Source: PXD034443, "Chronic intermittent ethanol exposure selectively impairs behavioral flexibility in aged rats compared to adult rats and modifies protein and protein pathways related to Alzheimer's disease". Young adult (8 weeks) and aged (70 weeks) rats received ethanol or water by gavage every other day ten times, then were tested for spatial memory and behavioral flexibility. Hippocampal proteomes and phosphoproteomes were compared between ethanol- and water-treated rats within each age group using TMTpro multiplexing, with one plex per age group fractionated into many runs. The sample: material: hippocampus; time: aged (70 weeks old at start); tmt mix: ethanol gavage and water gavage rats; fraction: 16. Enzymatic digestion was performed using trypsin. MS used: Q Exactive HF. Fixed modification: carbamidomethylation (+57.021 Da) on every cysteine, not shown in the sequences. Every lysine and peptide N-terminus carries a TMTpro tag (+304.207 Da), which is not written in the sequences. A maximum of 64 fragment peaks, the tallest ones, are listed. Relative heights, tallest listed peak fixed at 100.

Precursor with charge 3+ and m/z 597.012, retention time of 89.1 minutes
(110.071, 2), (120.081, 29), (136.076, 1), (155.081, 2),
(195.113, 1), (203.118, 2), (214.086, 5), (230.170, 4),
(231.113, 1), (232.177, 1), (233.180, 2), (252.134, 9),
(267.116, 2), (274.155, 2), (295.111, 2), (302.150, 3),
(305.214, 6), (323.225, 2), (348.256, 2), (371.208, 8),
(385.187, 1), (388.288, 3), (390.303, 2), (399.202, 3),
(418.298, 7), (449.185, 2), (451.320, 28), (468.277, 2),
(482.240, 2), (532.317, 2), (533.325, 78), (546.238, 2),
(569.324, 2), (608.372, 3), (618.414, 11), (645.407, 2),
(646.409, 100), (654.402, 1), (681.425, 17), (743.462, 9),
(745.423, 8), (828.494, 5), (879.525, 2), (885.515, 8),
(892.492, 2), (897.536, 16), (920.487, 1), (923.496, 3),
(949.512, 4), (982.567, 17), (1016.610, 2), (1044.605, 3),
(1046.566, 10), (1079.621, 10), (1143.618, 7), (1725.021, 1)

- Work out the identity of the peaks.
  {"120.081": "imm(F)", "155.081": "int. PG", "195.113": "int. PP", "252.134": "int. PPG", "267.116": "int. FM[+15.9949]-CO", "295.111": "int. FM[+15.9949]", "302.150": "int. PGF", "305.214": "intact tag", "390.303": "a1+", "399.202": "int. PPGF", "418.298": "b1+", "449.185": "int. PGFM[+15.9949]", "451.320": "y1+", "533.325": "b2+", "546.238": "int. PPGFM[+15.9949]", "618.414": "a3+", "646.409": "b3+", "681.425": "y3-CH4SO+", "743.462": "b4+", "745.423": "y3+", "828.494": "y4-CH4SO+", "879.525": "b6-H2O+", "885.515": "y5-CH4SO+", "892.492": "y4+", "897.536": "b6+", "949.512": "y5+", "982.567": "y6-CH4SO+", "1016.610": "a7+", "1044.605": "b7+", "1046.566": "y6+", "1079.621": "y7-CH4SO+", "1143.618": "y7+"}

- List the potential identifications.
  LDLPPGFM[+15.9949]FK
Match confidence: firm
Next best: nothing close

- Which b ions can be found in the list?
  b1, b2, b3, b4, b6 and b7.

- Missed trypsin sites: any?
  No.

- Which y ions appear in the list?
  y1, y3, y4, y5, y6 and y7.